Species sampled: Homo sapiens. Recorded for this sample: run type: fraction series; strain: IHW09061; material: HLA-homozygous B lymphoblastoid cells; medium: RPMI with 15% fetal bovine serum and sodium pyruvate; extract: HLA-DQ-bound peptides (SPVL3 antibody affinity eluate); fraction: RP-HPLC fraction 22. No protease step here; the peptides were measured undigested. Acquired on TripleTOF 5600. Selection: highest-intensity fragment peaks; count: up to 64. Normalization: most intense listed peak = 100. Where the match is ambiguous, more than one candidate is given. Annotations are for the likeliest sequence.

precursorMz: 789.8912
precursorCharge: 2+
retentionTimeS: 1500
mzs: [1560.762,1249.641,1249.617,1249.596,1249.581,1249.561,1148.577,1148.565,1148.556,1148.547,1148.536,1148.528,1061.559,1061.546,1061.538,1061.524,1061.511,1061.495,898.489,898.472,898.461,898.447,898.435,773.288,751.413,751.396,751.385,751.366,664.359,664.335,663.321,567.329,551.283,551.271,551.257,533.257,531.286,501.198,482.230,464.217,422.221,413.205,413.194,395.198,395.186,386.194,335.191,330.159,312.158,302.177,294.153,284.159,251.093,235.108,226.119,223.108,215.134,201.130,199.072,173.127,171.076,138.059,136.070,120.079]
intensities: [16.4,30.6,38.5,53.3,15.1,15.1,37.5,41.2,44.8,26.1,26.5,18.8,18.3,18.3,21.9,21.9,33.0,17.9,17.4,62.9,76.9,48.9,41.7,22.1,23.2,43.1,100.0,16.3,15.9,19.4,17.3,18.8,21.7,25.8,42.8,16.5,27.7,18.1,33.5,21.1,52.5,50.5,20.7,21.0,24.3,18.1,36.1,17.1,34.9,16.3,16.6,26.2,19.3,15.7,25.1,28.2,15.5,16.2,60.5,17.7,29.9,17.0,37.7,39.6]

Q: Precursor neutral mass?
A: 1577.768 Da. Working: subtract the proton mass 1.00728 from the m/z, then multiply by 2.

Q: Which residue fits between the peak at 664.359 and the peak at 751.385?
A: The interval measures 87.026 and matches serine (S), residue mass 87.032.

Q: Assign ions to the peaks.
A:
- 120.079: imm(F)
- 199.072: b2-H2O
- 302.177: a3
- 312.158: b3-H2O
- 330.159: b3
- 335.191: y3
- 413.205: b4-H2O
- 422.221: y4
- 533.257: y5-H2O
- 551.271: y5
- 664.359: y6
- 751.385: y7
- 898.447: y8
- 1061.511: y9
- 1148.547: y10
- 1249.596: y11

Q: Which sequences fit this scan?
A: ESLTSYFSIESSTK
Reliability: 99%
Could also be: -

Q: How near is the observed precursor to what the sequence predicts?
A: The calculated m/z is 789.8803, so the error is +13.8 ppm.